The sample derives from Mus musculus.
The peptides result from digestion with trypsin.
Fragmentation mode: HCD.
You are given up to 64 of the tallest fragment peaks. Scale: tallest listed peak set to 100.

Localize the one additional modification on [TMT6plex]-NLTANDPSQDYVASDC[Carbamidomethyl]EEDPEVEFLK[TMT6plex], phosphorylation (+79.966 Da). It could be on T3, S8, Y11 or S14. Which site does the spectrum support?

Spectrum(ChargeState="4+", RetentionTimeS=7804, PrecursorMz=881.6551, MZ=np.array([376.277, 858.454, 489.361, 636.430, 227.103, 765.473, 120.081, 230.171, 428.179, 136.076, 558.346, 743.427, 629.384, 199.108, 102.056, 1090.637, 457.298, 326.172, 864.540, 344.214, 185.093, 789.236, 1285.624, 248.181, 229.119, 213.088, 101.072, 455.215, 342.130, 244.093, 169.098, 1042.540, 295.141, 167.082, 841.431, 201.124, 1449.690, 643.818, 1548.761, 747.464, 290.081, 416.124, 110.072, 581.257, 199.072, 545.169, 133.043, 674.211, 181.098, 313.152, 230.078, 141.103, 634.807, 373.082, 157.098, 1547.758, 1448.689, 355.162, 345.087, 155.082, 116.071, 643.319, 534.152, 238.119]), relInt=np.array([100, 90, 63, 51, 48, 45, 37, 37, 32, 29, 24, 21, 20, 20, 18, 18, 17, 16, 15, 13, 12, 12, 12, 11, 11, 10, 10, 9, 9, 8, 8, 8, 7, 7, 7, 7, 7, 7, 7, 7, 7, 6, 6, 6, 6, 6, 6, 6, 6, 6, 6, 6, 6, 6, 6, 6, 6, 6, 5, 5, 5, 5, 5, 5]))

Evidence: b11 at 1448.689 and b12 at 1547.758. Fits S14. Does not fit Y11. The ions b8 at 1042.540, b10 at 1285.624 and b12 at 1547.758 fit S14 and not S8. A fit to b3 at 558.346, b5 at 743.427 and b6 at 858.454 is obtained with S14 and not with T3. S14 carries the modification: [TMT6plex]-NLTANDPSQDYVAS[Phospho]DC[Carbamidomethyl]EEDPEVEFLK[TMT6plex].

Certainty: secure
Peaks accounted for: 101.072: imm Q; 102.056: imm E; 120.081: imm F; 133.043: imm C(cam); 136.076: imm Y; 157.098: internal PS-CO; 167.082: internal PS-H2O; 185.093: internal PS; 199.108: internal PE-CO; 201.124: internal EV-CO; 213.088: internal DP; 227.103: internal PE; 229.119: internal EV; 230.078: internal ND; 230.171: tag ion; 244.093: internal QD; 290.081: internal C[Carbamidomethyl]E; 295.141: internal PSQ-H2O; 313.152: internal PSQ; 326.172: internal PEV; 342.130: internal EDP; 344.214: b1; 376.277: y1; 428.179: internal DPSQ; 455.215: internal PEVE; 457.298: b2; 489.361: y2; 534.152: internal DC[Carbamidomethyl]EE; 558.346: b3; 629.384: b4; 636.430: y3; 743.427: b5; 747.464: y4-H2O; 765.473: y4; 841.431: b6-NH3; 858.454: b6; 864.540: y5; 1042.540: b8; 1090.637: y7; 1285.624: b10; 1448.689: b11; 1449.690: b11 iso1; 1547.758: b12; 1548.761: b12 iso1